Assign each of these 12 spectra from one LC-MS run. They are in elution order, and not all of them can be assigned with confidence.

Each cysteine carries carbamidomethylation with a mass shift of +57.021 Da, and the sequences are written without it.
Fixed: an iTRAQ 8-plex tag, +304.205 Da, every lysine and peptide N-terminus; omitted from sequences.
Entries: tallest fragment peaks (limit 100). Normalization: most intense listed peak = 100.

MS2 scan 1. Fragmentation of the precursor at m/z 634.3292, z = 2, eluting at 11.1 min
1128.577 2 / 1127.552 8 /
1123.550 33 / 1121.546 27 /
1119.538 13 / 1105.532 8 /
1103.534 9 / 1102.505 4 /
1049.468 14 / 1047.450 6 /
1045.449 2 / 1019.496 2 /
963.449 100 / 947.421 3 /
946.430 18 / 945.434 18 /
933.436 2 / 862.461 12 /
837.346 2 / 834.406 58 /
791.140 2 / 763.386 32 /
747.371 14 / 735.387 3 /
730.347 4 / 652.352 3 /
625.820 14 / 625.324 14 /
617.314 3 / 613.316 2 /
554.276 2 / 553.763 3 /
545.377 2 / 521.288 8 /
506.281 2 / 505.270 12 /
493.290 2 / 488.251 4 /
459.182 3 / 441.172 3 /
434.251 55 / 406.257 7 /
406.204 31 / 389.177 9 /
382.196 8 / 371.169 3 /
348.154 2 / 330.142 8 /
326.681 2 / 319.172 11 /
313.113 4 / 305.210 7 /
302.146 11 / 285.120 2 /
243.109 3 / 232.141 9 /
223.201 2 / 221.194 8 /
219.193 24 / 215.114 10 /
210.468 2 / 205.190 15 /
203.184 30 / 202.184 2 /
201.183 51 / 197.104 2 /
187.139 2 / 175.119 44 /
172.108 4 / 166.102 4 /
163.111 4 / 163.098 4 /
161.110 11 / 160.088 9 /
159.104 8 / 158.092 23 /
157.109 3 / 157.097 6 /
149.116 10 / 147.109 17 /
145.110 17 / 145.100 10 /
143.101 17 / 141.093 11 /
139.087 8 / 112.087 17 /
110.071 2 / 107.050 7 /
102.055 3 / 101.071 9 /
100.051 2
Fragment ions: 175.119 = y1 | 232.141 = y2 | 319.172 = y3 | 406.204 = y4 | 505.270 = y5 | 747.371 = y7 | 834.406 = y8 | 434.251 = b1 | 521.288 = b2 | 763.386 = b4 | 862.461 = b5 | 157.109 = y1-H2O | 158.092 = y1-NH3 | 215.114 = y2-NH3 | 302.146 = y3-NH3 | 389.177 = y4-NH3 | 488.251 = y5-NH3 | 730.347 = y7-NH3 | 617.314 = b3-H2O | 1019.496 = b7-NH3 | 406.257 = a1 | 493.290 = a2 | 625.324 = precursor-H2O++ | 625.820 = precursor-NH3++ | 330.142 = internal-SNQ | 101.071 = imm(Q) | 102.055 = imm(E) | 112.087 = imm(R-NH3) | 305.210 = intact tag
Peptide: ESNQVSSGR (prob. 0.95)
Chemical formula: C43[13C]7H86N17[15N]O20; Protein's organism: Microcystis aeruginosa

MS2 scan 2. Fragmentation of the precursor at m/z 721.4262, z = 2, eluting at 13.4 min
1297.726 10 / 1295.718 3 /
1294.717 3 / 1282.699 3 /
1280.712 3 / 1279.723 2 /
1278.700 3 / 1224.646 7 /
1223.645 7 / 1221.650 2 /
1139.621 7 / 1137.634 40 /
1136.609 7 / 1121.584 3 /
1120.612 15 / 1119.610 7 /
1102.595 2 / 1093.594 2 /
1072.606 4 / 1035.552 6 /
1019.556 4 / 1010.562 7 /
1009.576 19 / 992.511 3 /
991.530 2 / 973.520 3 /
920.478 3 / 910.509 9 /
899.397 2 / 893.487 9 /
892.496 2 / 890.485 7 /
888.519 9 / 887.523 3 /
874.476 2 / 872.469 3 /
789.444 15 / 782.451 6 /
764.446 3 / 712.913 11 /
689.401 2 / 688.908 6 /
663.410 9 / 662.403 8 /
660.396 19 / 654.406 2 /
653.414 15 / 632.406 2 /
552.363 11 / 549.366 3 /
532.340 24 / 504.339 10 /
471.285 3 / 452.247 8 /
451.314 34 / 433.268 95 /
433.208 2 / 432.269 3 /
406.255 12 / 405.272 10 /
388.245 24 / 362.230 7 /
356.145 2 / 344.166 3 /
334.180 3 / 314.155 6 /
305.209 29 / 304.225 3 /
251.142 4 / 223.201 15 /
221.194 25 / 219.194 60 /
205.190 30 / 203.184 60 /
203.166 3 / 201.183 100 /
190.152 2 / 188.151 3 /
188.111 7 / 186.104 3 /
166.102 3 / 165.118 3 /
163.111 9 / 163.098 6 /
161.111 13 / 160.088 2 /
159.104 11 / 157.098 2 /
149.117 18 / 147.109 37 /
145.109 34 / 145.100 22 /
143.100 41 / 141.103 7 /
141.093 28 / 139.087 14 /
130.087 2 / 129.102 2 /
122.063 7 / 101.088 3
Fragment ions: 451.314 = y1 | 552.363 = y2 | 653.414 = y3 | 782.451 = y4 | 910.509 = y5 | 1009.576 = y6 | 433.268 = b1 | 532.340 = b2 | 660.396 = b3 | 789.444 = b4 | 890.485 = b5 | 991.530 = b6 | 764.446 = y4-H2O | 892.496 = y5-H2O | 893.487 = y5-NH3 | 872.469 = b5-H2O | 973.520 = b6-H2O | 405.272 = a1 | 504.339 = a2 | 632.406 = a3 | 712.913 = precursor-NH3++ | 305.209 = intact tag
Peptide: QVQETTK (prob. 0.90)
Chemical formula: C48[13C]14H108N16[15N]2O20; Protein's organism: Microcystis aeruginosa

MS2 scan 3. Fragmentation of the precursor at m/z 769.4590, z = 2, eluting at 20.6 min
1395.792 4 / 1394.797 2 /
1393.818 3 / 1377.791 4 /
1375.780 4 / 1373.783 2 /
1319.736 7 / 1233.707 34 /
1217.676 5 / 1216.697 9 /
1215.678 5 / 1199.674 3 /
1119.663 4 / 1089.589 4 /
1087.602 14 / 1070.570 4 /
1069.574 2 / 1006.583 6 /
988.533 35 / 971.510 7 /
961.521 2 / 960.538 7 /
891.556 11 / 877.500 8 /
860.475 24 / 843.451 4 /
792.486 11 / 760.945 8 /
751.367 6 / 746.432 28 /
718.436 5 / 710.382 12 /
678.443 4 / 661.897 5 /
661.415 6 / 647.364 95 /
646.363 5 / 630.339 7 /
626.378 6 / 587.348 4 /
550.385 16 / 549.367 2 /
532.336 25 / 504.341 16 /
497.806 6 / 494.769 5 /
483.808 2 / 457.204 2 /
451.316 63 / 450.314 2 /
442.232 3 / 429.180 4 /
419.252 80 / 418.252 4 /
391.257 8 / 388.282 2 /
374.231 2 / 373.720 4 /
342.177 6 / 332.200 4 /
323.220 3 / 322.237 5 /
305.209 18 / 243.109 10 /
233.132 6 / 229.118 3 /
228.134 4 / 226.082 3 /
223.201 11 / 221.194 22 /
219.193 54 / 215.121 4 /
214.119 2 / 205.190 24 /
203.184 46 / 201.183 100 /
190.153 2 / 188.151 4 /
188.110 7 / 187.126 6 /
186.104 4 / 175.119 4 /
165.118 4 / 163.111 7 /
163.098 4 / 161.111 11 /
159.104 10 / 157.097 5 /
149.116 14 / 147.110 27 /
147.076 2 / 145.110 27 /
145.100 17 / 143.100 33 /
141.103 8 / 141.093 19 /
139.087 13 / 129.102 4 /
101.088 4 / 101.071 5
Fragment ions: 451.316 = y1 | 550.385 = y2 | 678.443 = y3 | 792.486 = y4 | 891.556 = y5 | 1006.583 = y6 | 1119.663 = y7 | 419.252 = b1 | 532.336 = b2 | 647.364 = b3 | 746.432 = b4 | 860.475 = b5 | 988.533 = b6 | 1087.602 = b7 | 661.415 = y3-NH3 | 630.339 = b3-NH3 | 843.451 = b5-NH3 | 971.510 = b6-NH3 | 1070.570 = b7-NH3 | 391.257 = a1 | 504.341 = a2 | 718.436 = a4 | 960.538 = a6 | 760.945 = precursor-NH3++ | 342.177 = internal-VNQ | 457.204 = internal-DVNQ | 101.071 = imm(Q) | 305.209 = intact tag
Peptide: NLDVNQVK (prob. 0.98)
Chemical formula: C53[13C]14H116N18[15N]2O20; Protein's organism: Microcystis aeruginosa

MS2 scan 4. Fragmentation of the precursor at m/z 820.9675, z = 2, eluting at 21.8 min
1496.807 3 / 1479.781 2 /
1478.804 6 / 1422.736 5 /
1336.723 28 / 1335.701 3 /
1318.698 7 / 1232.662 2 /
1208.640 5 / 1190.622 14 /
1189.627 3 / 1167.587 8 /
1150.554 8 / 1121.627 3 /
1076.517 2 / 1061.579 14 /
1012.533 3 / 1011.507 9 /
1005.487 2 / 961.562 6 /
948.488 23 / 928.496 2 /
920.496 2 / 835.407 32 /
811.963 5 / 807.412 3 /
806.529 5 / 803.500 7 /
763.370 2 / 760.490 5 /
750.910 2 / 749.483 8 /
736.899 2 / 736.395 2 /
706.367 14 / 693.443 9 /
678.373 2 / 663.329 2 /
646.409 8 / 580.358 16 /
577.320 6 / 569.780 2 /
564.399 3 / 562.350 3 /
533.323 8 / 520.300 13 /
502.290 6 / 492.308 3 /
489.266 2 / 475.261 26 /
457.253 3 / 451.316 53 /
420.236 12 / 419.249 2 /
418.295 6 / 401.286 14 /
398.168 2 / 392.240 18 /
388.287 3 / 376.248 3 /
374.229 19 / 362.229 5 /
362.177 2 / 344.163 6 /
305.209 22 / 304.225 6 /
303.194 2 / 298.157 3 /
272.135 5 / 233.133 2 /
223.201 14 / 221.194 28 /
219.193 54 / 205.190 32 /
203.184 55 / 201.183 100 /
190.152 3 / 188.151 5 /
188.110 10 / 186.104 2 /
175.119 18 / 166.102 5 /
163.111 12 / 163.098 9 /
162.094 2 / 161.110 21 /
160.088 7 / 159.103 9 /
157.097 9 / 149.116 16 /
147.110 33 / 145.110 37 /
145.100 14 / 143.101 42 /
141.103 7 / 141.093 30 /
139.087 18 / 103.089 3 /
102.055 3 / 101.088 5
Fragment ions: 451.316 = y1 | 580.358 = y2 | 693.443 = y3 | 806.529 = y4 | 1121.627 = y7 | 392.240 = b1 | 520.300 = b2 | 577.320 = b3 | 706.367 = b4 | 835.407 = b5 | 948.488 = b6 | 1061.579 = b7 | 1190.622 = b8 | 562.350 = y2-H2O | 1232.662 = y8-NH3 | 502.290 = b2-H2O | 492.308 = a2 | 678.373 = a4 | 807.412 = a5 | 920.496 = a6 | 811.963 = precursor-H2O++ | 102.055 = imm(E) | 305.209 = intact tag
Peptide: SQGEELIEK (prob. 0.98)
Chemical formula: C57[13C]14H121N17[15N]2O24; Protein's organism: Microcystis aeruginosa

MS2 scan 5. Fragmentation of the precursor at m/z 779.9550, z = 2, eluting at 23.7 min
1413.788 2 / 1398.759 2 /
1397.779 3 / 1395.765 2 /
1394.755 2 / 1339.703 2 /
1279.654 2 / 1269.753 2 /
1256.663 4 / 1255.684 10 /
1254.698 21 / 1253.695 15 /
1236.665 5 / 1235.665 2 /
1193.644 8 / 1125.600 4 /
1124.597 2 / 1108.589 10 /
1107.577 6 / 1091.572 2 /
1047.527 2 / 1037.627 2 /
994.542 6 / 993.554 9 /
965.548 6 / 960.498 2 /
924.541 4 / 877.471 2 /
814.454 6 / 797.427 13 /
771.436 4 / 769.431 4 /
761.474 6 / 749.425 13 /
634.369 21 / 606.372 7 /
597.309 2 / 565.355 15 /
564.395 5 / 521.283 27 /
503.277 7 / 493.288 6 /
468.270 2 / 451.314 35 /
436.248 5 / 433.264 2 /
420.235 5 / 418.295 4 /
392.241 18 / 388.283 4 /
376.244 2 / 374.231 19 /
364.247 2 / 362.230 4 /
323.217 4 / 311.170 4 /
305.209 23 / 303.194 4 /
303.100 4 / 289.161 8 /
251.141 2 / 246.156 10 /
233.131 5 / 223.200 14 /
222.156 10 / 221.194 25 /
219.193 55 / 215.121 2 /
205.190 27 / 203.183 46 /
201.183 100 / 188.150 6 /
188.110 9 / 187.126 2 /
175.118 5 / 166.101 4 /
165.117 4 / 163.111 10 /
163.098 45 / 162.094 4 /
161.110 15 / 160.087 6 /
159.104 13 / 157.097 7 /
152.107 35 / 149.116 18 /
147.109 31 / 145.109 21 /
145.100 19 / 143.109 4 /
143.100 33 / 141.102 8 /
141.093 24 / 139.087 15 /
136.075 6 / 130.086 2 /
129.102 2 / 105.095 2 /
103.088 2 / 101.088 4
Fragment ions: -
Peptide: no peptide assigned

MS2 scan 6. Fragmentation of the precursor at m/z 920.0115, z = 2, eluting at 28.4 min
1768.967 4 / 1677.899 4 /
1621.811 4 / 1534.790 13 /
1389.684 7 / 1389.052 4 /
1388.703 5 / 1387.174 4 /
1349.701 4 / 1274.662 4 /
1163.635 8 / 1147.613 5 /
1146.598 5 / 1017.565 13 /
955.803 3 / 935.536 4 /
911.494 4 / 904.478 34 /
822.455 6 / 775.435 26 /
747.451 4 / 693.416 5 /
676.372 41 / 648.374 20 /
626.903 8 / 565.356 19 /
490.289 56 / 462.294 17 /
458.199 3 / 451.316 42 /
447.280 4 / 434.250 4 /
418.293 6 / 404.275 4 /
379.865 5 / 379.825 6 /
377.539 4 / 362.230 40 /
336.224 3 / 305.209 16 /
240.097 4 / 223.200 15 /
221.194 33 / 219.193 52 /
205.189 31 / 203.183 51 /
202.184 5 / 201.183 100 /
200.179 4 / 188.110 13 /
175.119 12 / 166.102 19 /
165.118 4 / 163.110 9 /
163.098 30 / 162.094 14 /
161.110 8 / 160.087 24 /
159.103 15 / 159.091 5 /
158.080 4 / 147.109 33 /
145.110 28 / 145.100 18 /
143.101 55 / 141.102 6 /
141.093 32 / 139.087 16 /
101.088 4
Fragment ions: 451.316 = y1 | 565.356 = y2 | 693.416 = y3 | 822.455 = y4 | 935.536 = y5 | 1163.635 = y7 | 362.230 = b1 | 490.289 = b2 | 676.372 = b3 | 775.435 = b4 | 904.478 = b5 | 1017.565 = b6 | 1146.598 = b7 | 1274.662 = b8 | 1388.703 = b9 | 462.294 = a2 | 648.374 = a3 | 911.494 = precursor-NH3++ | 159.091 = imm(W) | 305.209 = intact tag
Peptide: GQWVELEQNK (prob. 0.99)
Chemical formula: C68[13C]14H131N21[15N]2O24; Protein's organism: Microcystis aeruginosa

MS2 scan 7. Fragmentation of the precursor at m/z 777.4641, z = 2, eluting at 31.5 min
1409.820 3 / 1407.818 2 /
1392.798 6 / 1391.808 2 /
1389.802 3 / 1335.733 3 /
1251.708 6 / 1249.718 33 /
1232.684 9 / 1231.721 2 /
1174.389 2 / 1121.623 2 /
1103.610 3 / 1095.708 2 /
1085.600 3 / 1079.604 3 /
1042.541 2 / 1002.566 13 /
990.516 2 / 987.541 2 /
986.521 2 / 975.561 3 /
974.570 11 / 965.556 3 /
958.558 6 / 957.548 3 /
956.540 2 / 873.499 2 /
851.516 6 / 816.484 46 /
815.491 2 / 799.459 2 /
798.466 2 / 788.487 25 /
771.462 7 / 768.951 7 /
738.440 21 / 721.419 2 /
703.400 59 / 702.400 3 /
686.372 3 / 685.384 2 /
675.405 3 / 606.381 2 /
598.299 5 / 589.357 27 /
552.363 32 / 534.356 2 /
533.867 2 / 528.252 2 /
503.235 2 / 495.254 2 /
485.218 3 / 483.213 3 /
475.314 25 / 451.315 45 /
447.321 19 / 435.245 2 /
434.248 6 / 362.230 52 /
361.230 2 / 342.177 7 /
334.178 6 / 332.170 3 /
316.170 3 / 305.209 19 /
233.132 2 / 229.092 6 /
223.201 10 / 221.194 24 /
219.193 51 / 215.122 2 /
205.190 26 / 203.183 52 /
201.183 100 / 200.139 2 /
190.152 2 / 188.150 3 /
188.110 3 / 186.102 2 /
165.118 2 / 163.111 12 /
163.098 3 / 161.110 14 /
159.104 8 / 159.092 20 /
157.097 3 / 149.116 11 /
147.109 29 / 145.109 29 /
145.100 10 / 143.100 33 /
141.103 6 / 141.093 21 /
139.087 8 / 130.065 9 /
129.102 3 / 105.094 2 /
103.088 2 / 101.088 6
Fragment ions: 451.315 = y1 | 552.363 = y2 | 738.440 = y3 | 851.516 = y4 | 965.556 = y5 | 1079.604 = y6 | 362.230 = b1 | 475.314 = b2 | 589.357 = b3 | 703.400 = b4 | 816.484 = b5 | 1002.566 = b6 | 1103.610 = b7 | 534.356 = y2-H2O | 721.419 = y3-NH3 | 685.384 = b4-H2O | 686.372 = b4-NH3 | 798.466 = b5-H2O | 799.459 = b5-NH3 | 1085.600 = b7-H2O | 447.321 = a2 | 675.405 = a4 | 788.487 = a5 | 974.570 = a6 | 768.951 = precursor-NH3++ | 342.177 = internal-LNN | 528.252 = internal-NNLW | 159.092 = imm(W) | 305.209 = intact tag
Peptide: GLNNLWTK (prob. 0.98)
Chemical formula: C57[13C]14H116N18[15N]2O18; Protein's organism: Microcystis aeruginosa

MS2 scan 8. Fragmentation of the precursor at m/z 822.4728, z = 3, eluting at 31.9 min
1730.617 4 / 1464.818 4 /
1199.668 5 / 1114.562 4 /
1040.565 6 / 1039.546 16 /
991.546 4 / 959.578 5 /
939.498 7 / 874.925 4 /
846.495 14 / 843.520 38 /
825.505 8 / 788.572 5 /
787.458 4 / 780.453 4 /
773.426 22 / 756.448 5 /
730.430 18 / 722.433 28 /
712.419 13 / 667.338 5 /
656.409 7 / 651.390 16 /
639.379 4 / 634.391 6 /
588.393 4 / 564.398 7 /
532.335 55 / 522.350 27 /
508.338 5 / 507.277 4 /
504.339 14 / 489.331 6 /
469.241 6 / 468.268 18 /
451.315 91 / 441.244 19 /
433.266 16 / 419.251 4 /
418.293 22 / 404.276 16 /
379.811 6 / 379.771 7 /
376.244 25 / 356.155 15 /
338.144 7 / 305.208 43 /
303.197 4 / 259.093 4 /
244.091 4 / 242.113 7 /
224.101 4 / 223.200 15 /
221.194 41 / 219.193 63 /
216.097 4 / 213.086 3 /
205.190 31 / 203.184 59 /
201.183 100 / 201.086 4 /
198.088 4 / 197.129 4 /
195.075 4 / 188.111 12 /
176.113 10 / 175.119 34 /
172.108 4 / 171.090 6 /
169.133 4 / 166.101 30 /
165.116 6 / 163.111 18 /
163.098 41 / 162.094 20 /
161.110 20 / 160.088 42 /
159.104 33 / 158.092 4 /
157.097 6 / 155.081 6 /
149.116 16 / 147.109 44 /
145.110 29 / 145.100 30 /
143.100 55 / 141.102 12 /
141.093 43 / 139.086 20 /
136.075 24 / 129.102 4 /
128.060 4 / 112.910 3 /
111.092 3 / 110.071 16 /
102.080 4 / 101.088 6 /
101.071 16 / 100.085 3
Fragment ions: -
Peptide: no reliable match

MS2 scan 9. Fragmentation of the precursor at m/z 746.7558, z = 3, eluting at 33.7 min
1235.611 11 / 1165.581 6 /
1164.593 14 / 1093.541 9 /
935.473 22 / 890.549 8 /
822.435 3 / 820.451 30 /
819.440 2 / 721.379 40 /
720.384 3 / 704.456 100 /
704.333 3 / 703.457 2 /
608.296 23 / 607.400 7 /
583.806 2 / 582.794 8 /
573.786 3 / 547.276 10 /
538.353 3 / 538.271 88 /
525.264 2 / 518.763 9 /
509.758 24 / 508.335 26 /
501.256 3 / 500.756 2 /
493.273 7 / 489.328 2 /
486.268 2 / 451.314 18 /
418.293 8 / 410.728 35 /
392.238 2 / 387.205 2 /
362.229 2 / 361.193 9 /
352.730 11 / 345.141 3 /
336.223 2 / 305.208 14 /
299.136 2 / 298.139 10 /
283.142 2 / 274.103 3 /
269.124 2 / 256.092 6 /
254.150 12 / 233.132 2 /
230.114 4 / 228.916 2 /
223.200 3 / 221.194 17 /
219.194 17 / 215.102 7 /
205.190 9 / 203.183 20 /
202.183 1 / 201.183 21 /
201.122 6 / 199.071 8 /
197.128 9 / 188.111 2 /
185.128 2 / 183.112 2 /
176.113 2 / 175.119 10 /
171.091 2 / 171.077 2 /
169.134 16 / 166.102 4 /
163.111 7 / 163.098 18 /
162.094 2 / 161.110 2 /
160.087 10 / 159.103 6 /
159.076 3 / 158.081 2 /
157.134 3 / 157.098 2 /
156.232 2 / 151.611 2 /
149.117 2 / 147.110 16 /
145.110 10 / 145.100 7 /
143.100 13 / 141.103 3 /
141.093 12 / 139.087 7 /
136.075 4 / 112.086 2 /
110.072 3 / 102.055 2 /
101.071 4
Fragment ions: 451.314 = y1 | 508.335 = y2 | 607.400 = y3 | 704.456 = y4 | 352.730 = y4++ | 890.549 = y6 | 362.229 = b1 | 493.273 = b2 | 608.296 = b3 | 721.379 = b4 | 820.451 = b5 | 935.473 = b6 | 1093.541 = b8 | 1235.611 = b10 | 230.114 = internal-TGA | 256.092 = internal-DTG-H2O | 274.103 = internal-DTG | 345.141 = internal-DTGA | 305.208 = intact tag
Peptide: GMDIVDTGAAISVPVGK (prob. 0.99)
Chemical formula: C84[13C]14H168N24[15N]2O30S; Protein's organism: Microcystis aeruginosa

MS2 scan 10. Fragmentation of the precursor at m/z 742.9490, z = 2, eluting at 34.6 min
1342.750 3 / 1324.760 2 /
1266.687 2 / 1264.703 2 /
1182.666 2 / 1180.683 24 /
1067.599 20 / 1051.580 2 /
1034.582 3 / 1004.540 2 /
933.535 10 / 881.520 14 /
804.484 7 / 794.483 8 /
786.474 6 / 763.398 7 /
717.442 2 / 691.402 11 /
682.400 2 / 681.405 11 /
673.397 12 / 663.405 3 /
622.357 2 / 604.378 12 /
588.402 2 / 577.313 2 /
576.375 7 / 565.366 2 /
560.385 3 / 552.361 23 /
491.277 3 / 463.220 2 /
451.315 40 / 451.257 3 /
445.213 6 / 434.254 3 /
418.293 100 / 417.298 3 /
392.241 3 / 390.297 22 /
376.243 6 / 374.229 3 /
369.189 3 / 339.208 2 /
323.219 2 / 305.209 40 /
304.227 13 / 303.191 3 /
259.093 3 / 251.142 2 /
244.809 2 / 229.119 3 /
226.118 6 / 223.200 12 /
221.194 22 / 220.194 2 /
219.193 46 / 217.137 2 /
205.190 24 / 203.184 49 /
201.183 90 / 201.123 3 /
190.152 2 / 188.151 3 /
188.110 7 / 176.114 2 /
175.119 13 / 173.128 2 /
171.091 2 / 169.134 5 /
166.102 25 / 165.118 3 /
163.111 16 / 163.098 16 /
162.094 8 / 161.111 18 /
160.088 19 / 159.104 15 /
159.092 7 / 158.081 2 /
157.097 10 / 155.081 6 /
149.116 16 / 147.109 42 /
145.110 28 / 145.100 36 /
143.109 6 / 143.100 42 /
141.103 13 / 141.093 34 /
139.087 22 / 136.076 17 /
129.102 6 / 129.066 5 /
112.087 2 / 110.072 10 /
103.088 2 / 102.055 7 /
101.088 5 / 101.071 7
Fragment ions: 451.315 = y1 | 552.361 = y2 | 681.405 = y3 | 794.483 = y4 | 881.520 = y5 | 1067.599 = y6 | 418.293 = b1 | 604.378 = b2 | 691.402 = b3 | 804.484 = b4 | 933.535 = b5 | 1034.582 = b6 | 673.397 = b3-H2O | 786.474 = b4-H2O | 390.297 = a1 | 576.375 = a2 | 663.405 = a3 | 102.055 = imm(E) | 159.092 = imm(W) | 305.209 = intact tag
Peptide: IWSLETK (prob. 0.90)
Chemical formula: C55[13C]14H113N15[15N]2O18; Protein's organism: Microcystis aeruginosa

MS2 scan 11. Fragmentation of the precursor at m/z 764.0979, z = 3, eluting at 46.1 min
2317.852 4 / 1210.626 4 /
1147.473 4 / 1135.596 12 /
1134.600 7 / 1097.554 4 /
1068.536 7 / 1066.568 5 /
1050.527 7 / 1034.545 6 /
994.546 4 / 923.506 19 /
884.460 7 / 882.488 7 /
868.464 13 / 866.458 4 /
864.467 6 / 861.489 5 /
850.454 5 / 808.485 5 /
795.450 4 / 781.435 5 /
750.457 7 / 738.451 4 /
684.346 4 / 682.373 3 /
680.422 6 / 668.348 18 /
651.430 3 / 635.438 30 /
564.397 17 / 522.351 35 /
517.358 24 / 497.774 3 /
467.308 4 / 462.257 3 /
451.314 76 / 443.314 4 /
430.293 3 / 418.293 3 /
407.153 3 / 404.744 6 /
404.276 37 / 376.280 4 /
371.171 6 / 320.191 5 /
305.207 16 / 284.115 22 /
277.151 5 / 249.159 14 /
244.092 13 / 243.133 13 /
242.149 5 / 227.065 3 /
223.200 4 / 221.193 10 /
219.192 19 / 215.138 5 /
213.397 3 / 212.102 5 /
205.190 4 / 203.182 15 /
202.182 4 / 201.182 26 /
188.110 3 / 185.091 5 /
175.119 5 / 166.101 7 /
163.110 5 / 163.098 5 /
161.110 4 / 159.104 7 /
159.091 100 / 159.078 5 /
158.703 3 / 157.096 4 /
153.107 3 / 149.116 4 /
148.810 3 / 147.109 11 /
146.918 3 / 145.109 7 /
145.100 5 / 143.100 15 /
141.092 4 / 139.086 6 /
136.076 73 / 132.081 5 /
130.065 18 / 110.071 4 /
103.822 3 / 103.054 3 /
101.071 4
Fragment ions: 451.314 = y1 | 522.351 = y2 | 635.438 = y3 | 750.457 = y4 | 404.276 = b1 | 517.358 = b2 | 680.422 = b3 | 808.485 = b5 | 923.506 = b6 | 994.546 = b7 | 861.489 = y5-NH3 | 1134.600 = b9-H2O | 376.280 = a1 | 244.092 = internal-GAD | 407.153 = internal-YGAD | 101.071 = imm(Q) | 136.076 = imm(Y)
Peptide: VIYGADAASFLQDLAK (prob. 0.99)
Chemical formula: C91[13C]14H168N24[15N]2O30; Protein's organism: Microcystis aeruginosa

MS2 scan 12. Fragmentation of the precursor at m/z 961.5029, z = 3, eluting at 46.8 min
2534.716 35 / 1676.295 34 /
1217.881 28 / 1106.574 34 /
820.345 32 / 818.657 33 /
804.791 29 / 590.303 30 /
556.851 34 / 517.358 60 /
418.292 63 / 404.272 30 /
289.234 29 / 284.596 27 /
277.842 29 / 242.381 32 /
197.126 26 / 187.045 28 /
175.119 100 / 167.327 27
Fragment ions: -
Peptide: none found

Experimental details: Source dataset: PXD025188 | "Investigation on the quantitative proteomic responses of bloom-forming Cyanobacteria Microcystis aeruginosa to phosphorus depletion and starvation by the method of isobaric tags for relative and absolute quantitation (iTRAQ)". The biological source of the sample is Microcystis aeruginosa. Experimental condition: strain: FACHB-905; material: cells; medium: BG-11 with varied phosphorus; time: 7 days; mixed conditions: phosphorus 5.4 mg/L (2 replicates), 0.054 mg/L (3 replicates), 0 mg/L (3 replicates); fraction: SCX fraction 8. Digest: trypsin. Setup: Q Exactive HF, HCD.